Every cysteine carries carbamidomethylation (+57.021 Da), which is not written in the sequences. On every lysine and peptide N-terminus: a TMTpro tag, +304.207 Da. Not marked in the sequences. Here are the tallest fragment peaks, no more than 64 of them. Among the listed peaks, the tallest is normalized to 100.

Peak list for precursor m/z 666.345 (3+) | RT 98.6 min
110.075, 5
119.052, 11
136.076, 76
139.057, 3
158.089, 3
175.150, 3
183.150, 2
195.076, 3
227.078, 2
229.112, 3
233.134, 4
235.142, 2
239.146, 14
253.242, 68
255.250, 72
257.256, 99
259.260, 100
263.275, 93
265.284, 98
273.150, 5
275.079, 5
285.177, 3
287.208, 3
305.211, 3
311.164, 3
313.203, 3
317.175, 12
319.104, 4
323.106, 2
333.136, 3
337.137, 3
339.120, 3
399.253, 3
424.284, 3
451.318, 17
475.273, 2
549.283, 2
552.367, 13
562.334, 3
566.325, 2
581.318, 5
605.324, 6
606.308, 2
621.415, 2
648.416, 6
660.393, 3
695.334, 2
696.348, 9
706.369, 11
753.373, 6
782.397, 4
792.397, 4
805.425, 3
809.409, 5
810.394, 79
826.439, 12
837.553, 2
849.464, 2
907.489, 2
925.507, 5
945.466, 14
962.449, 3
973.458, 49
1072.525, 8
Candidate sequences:
1. FEDGGYVVCNTK - confident
Mods: only the fixed ones; Calculated monoisotopic mass: 1996.0221 Da; Share of listed intensity explained: 31%; Bond coverage: 9 of 11; Order not fixed by the main ion series: F1-E2, C9-N10
Ion assignments: 810.394 -> b5 | 136.076 -> immonium Y | 973.458 -> b6 | 451.318 -> y1 | 945.466 -> a6 | 552.367 -> y2 | 826.439 -> y4 | 696.348 -> b3 | 1072.525 -> b7 | 753.373 -> b4 | 925.507 -> y5 | 809.409 -> y4-NH3 | 581.318 -> b2 | 782.397 -> a5 | 424.284 -> a1 | 305.211 -> intact tag | 907.489 -> y5-H2O

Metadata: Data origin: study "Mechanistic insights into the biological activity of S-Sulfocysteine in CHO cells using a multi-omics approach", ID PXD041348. The specimen is from Cricetulus griseus. Experimental condition: run type: fraction series; strain: CHO-K1 GS; material: cells; extract: tryptic peptides, high pH reversed-phase fraction; fraction: fraction 2. Protease: trypsin. Data acquired on timsTOF Pro.